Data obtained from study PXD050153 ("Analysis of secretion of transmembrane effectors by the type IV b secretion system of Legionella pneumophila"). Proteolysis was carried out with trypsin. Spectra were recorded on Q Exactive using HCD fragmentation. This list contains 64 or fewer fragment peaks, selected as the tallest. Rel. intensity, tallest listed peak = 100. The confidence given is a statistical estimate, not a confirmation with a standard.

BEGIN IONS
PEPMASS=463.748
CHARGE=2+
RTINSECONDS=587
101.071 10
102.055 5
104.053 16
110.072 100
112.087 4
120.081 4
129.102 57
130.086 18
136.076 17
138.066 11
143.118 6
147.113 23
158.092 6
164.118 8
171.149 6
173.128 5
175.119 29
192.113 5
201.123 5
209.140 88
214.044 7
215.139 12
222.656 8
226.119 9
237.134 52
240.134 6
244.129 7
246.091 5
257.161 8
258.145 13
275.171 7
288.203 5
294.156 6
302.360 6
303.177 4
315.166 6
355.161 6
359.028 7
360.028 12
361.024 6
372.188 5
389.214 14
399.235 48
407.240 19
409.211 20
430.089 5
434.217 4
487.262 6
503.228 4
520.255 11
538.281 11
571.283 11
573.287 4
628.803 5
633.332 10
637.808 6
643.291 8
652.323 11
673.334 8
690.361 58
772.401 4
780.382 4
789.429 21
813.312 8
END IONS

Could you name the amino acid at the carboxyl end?
K (lysine).

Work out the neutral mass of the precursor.
(m/z − 1.00728) × 2 = 925.481 Da.

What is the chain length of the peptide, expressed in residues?
Peptide length = 8 residues.

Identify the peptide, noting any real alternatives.
HVGIMNQK (99%)

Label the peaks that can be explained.
imm(Q) 101.07; imm(M) 104.05; imm(H) 110.07; y1-18 129.10; y1-17 130.09; y1 147.11; a2 209.14; b2 237.13; internal-MN 246.09; y2-18 257.16; y2-17 258.15; y2 275.17; b3 294.16; y3-17 372.19; y3 389.21; b4 407.24; y4-17 503.23; y4 520.26; b5 538.28; b6 652.32; y6-17 673.33; y6 690.36; y7-17 772.40; b7 780.38; y7 789.43